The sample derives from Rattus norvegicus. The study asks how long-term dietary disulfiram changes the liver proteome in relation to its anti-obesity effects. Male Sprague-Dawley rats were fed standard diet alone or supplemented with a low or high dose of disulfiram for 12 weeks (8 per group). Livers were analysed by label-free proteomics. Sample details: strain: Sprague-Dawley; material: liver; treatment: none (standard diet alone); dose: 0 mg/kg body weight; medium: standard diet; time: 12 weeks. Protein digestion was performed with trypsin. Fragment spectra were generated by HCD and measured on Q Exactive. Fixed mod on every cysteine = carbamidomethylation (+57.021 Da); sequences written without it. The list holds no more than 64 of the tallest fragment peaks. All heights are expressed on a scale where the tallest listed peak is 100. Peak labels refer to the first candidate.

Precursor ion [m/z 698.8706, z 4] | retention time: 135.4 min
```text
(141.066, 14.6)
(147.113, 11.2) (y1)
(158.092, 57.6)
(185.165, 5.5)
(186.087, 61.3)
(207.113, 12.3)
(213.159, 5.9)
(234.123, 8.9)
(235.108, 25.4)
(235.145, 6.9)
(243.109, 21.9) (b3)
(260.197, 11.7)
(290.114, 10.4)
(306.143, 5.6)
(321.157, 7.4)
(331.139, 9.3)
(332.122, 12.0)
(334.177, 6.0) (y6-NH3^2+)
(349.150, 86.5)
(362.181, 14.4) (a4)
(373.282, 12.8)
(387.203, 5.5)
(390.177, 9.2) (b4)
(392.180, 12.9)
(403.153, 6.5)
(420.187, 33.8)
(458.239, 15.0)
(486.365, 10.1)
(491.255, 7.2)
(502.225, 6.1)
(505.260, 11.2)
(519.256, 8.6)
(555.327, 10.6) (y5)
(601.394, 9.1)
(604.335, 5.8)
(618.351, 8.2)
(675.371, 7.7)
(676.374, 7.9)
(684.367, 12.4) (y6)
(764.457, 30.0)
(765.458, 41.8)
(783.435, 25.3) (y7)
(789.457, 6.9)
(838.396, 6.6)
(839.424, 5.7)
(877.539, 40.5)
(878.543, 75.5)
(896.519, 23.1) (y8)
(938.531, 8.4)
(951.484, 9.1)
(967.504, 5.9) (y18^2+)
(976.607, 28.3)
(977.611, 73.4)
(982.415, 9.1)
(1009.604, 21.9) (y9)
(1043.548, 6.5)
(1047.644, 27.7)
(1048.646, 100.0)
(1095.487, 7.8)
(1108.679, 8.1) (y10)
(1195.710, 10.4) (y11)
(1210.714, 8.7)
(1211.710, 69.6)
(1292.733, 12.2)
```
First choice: AGNFIGWLHMDGANLSVLLVEHALSK, probability 90%
Molecular formula: C127H198N34O35S; Monoisotopic mass: 2791.4480 Da; Precursor mass error: +1.9 ppm; Explained intensity: 14%; Source protein: Staphylococcal nuclease domain-containing protein 1 (Snd1, Q66X93); Order not fixed by the main ion series: A1-N3, I5-L8, H9-L15, H22-S25